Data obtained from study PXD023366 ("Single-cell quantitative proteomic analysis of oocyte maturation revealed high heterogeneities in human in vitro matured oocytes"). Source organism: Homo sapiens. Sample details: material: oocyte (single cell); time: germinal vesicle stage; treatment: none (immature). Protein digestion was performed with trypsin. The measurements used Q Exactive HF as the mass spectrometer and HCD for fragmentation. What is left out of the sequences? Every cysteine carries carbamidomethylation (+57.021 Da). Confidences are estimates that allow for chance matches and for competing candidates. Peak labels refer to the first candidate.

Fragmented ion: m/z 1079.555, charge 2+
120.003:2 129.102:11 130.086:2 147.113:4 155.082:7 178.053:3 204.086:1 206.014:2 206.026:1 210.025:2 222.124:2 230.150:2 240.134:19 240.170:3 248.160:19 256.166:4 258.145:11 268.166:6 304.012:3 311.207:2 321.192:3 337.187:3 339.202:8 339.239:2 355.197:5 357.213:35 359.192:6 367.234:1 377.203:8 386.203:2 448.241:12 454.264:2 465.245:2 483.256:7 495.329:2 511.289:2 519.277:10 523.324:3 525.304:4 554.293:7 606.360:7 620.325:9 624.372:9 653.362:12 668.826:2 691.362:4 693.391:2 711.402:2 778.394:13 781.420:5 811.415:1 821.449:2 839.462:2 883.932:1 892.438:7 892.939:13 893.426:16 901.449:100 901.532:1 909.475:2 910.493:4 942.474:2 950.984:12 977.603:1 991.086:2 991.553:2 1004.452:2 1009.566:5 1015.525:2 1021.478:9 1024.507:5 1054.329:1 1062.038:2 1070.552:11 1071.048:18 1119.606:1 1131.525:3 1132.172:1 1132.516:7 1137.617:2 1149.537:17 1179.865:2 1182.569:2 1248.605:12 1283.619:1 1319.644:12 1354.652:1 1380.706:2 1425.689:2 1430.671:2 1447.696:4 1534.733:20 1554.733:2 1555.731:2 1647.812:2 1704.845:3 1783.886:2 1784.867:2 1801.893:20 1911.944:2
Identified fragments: y1 (147.113); y2 (248.160); y3 (377.203); y4 (448.241); y5 (519.277); y6 (620.325); y7 (691.362); y8 (778.394); y9 (893.426); y10 (1021.478); y11 (1149.537); y12 (1248.605); y13 (1319.644); y14 (1447.696); y15 (1534.733); y16 (1647.812); y17 (1704.845); y18 (1801.893); y18++ (901.449); y19++ (950.984); b2 (258.145); b3 (357.213); b4 (454.264); b5 (511.289); b6 (624.372); b7 (711.402); b8 (839.462); b9 (910.493); b10 (1009.566); b11 (1137.617); b13 (1380.706); y1-H2O (129.102); y1-NH3 (130.086); y3-H2O (359.192); y10-NH3 (1004.452); y11-H2O (1131.525); y11-NH3 (1132.516); y14-NH3 (1430.671); y18-H2O (1783.886); y18-NH3 (1784.867); y18-H2O++ (892.438); y18-NH3++ (892.939); y19-NH3++ (942.474); b2-H2O (240.134); b3-H2O (339.202); b6-H2O (606.360); b7-H2O (693.391); b8-H2O (821.449); b10-H2O (991.553); b11-H2O (1119.606); b16-H2O++ (811.415); a2 (230.150); precursor-H2O++ (1070.552); precursor-NH3++ (1071.048); int PG (155.082); int PGI (268.166); int PGIS (355.197); int VPGI (367.234); int GISQ (386.203); int PGISQ (483.256); int PGISQA (554.293)
Interpretation: EKVPGISQAVQQDSATAAETK
Est. probability: 99%
Modifications: none
Chemical formula: C90H152N26O35
Matched intensity: 84%
Bond coverage: 19 of 20
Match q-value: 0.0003
Taxon: Homo sapiens
Measured neutral mass: 2157.095 Da